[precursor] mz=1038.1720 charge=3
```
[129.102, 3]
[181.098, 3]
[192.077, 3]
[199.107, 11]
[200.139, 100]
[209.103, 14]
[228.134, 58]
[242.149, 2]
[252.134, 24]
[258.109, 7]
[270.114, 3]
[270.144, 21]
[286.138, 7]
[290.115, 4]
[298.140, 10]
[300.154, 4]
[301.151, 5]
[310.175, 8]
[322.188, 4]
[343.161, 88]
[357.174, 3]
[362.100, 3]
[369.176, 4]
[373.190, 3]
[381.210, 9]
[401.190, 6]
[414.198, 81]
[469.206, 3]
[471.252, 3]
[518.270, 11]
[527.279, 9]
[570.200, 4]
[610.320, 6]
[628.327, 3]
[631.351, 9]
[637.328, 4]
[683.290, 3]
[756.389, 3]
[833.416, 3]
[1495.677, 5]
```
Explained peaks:
y2 310.175
y3 381.210
y4 518.270
y5 631.351
y7 833.416
b2 228.134
b3 343.161
b4 414.198
b5 527.279
b6 628.327
b7 756.389
b14 1495.677
b6-H2O 610.320
a1 129.102
a2 200.139
int. PT-H2O 181.098
int. PT 199.107
int. AH 209.103
int. AVA 242.149
int. PTA-H2O 252.134
int. ADA 258.109
int. PTA 270.144
int. AMS 290.115
int. DAL 300.154
int. TQA 301.151
int. LHA 322.188
int. MDD 362.100
Possible sequences:
* [Carbamidomethyl]-VADALTQAVAHMDDLPTAMSALSDLHAYK | 35%
* other | 65%
Neutral mass: 3111.494 Da

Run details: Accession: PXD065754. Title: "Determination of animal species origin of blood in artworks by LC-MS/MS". Recorded for this sample: extract: tryptic peptide digest. The sample was digested using trypsin. The instrument was timsTOF HT.